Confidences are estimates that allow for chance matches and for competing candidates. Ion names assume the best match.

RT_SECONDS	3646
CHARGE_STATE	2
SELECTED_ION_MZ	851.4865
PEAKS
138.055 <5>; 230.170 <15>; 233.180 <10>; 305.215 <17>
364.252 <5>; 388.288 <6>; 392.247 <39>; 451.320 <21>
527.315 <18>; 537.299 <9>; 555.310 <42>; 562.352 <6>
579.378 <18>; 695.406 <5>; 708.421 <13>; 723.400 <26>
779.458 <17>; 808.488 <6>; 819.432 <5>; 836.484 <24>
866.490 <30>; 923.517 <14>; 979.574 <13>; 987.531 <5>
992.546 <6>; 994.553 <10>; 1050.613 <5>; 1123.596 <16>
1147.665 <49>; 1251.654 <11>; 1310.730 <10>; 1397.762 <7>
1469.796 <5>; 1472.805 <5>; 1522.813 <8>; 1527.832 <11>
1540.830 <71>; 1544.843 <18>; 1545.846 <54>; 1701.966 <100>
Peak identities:
451.32	y1 +K[+304.2071]
579.38	y2 +Q
708.42	y3 +E
779.46	y4 +A
866.49	y5 +S
979.57	y6 +L
1050.61	y7 +A
1147.67	y8 +P
1310.73	y9 +Y
392.25	b1 +[+304.2071]-S
555.31	b2 +Y
723.40	b4 +PA
836.48	b5 +L
923.52	b6 +S
994.55	b7 +A
1123.60	b8 +E
1251.65	b9 +Q
562.35	y2-NH3
537.30	b2-H2O
364.25	a1
527.32	a2
695.41	a4
808.49	a5
1701.97	prec
305.22	whole tag
Putative IDs: {"[+304.2071]-SYPALSAEQK[+304.2071]": "99%"}
Calculated monoisotopic mass: 1700.9594 Da | Error: -0.6 ppm | Intensity explained: 69% | Cleavages seen: 9 of 9 | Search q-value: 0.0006 | Protein match: Fructose-bisphosphate aldolase C (Aldoc, P09117) | Location: 4-13 | Termini: one end was not made by the enzyme

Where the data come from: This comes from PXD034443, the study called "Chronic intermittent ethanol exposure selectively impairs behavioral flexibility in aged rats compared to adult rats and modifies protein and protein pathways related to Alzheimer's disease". The sample is from Rattus norvegicus. Conditions of this sample: material: hippocampus; time: young adult (8 weeks old at start); tmt mix: ethanol gavage and water gavage rats; fraction: 4. The protease used was trypsin. Instrument | Q Exactive HF.